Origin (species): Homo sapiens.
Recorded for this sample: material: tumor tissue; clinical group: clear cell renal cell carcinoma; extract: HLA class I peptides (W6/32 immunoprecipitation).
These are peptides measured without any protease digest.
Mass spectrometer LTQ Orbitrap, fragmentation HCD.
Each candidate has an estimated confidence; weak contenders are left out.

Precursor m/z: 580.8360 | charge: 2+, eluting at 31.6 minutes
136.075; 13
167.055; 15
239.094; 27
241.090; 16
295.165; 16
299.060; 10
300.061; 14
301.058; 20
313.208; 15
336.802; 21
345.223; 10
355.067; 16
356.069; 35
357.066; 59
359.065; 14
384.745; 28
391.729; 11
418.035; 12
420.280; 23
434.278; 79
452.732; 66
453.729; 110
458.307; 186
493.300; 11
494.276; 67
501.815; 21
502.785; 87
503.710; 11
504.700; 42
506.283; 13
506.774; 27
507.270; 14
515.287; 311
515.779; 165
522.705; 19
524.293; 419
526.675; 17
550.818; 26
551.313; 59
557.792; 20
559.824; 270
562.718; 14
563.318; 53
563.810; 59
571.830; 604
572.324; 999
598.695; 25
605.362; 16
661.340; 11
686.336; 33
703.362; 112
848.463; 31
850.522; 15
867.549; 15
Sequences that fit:
1. RRFQDAVRL (confidence 99%)
Modifications: none
Formula: C50H85N19O13
Calculated mass: 1159.6574 Da
Mass error: +0.0 ppm
Bond coverage: 4 of 8
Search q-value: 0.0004
Order not shown by the fragments: F3-D5, A6-R8
Matched peaks: 313.208 = b2; 458.307 = y4; 494.276 = y8-NH3 2+; 502.785 = y8 2+; 506.283 = b8-H2O 2+; 506.774 = b8-NH3 2+; 515.287 = b8 2+; 571.830 = p-H2O 2+; 572.324 = p-NH3 2+; 686.336 = b5-NH3; 703.362 = b5; 848.463 = y7